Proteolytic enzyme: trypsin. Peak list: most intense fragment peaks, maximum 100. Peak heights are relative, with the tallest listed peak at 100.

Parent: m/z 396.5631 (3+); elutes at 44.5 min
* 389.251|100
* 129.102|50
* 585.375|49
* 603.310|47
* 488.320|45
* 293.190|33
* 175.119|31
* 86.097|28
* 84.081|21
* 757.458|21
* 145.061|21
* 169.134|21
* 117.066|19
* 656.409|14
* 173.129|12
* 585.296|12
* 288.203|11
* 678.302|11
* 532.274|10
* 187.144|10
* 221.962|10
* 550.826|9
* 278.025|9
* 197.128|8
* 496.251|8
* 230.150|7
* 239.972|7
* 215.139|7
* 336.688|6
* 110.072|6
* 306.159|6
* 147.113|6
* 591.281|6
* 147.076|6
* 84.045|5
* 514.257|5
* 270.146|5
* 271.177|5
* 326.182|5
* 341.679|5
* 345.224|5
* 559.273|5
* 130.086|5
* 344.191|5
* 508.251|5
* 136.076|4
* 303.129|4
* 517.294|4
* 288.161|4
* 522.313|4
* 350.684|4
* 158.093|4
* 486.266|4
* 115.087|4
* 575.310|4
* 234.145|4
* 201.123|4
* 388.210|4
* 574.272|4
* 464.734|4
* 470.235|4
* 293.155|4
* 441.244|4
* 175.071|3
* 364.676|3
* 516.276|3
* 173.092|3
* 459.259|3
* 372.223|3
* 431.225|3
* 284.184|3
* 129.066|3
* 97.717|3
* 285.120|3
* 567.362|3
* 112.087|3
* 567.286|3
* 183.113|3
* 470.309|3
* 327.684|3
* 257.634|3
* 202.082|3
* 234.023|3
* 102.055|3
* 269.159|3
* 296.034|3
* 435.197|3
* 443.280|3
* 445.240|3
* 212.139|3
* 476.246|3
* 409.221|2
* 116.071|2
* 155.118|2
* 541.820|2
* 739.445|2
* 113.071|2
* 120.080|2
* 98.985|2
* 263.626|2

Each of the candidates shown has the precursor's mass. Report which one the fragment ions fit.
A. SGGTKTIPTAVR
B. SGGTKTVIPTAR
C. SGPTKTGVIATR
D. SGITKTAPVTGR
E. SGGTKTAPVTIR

Select E (SGGTKTAPVTIR). Matches (b and y ions) = 12 for A, 11 for B, 4 for C, 4 for D and 18 for E.

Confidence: almost certain, 99%
Matched peaks:
  84.081 imm K-NH3
  86.097 imm L/I
  112.087 imm R-NH3
  117.066 a2+
  145.061 b2+
  158.093 y1-NH3+
  169.134 int PV-CO
  173.092 int TA
  173.129 int VT-CO
  175.119 y1+
  183.113 int VT-H2O
  187.144 int TI-CO
  197.128 int PV
  201.123 int VT
  202.082 b3+
  212.139 int TK-H2O
  215.139 int TI
  230.150 int TK
  257.634 b6-H2O++
  270.146 int TAP
  271.177 y2-NH3+
  284.184 y5-H2O++
  285.120 b4-H2O+
  288.203 y2+
  293.155 b7-H2O++
  293.190 y5++
  303.129 b4+
  341.679 b8-H2O++
  344.191 int GGTK
  350.684 b8++
  372.223 y3-NH3+
  389.251 y3+
  431.225 b5+
  443.280 y8++
  470.309 y4-H2O+
  488.320 y4+
  514.257 b6-H2O+
  522.313 y10++
  532.274 b6+
  541.820 y11-H2O++
  550.826 y11++
  567.362 y5-H2O+
  585.296 b7-H2O+
  585.375 y5+
  603.310 b7+
  656.409 y6+
  739.445 y7-H2O+
  757.458 y7+